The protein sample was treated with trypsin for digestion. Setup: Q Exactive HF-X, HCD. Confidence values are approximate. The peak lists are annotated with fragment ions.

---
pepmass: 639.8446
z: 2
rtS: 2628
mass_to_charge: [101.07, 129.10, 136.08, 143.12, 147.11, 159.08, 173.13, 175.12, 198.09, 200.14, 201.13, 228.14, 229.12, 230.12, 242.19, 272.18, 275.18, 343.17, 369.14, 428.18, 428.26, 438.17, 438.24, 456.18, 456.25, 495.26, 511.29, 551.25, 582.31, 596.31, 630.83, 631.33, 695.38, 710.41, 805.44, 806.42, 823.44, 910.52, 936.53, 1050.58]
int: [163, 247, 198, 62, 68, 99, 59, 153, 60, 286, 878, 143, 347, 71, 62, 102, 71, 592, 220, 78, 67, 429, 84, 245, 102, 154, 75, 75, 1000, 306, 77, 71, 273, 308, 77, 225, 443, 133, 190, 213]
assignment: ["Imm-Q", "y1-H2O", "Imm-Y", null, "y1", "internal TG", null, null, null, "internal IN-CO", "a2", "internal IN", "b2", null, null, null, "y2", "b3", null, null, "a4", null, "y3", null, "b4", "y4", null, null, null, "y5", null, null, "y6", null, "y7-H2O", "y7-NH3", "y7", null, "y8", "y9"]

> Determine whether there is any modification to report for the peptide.
No, none.

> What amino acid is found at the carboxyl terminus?
Lysine, symbol K.

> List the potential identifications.
- DINIQVTGYQK	firm

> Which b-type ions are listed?
b2, b3 and b4.